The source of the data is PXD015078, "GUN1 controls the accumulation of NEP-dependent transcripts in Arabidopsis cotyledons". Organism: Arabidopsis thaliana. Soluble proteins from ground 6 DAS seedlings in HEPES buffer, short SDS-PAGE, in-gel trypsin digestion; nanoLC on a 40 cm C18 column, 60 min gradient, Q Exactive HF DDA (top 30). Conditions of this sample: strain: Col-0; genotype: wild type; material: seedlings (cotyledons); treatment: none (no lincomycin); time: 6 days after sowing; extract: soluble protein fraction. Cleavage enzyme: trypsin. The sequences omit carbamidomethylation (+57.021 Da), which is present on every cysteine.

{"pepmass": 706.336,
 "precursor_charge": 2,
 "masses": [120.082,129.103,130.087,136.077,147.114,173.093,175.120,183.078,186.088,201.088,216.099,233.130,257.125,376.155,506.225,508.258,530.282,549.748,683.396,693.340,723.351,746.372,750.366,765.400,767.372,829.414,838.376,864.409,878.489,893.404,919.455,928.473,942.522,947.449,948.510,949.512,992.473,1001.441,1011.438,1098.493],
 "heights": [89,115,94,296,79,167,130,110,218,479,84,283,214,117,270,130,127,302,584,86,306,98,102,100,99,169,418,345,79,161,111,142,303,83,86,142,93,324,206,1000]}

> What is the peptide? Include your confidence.
EAIPYDSSTLCR - confident

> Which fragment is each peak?
136.077 [immonium Y] | 173.093 [a2] | 175.120 [y1] | 183.078 [b2-H2O] | 201.088 [b2] | 376.155 [PYD internal] | 549.748 [y9 2+] | 723.351 [y6] | 838.376 [y7] | 1001.441 [y8] | 1098.493 [y9]

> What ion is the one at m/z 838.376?
Ion: y7. m/z: 838.376. Corresponds to the last 7 residues (DSSTLCR), charge 1+.

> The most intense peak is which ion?
For m/z 1098.493, the assignment is y9: the last 9 residues (PYDSSTLCR), charge 1+.

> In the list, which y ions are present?
y1, y6, y7, y8 and y9.

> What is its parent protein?
Mevalonate kinase (At5g27450, P46086), residues 71 to 82; number of other genes with the same peptide: 1.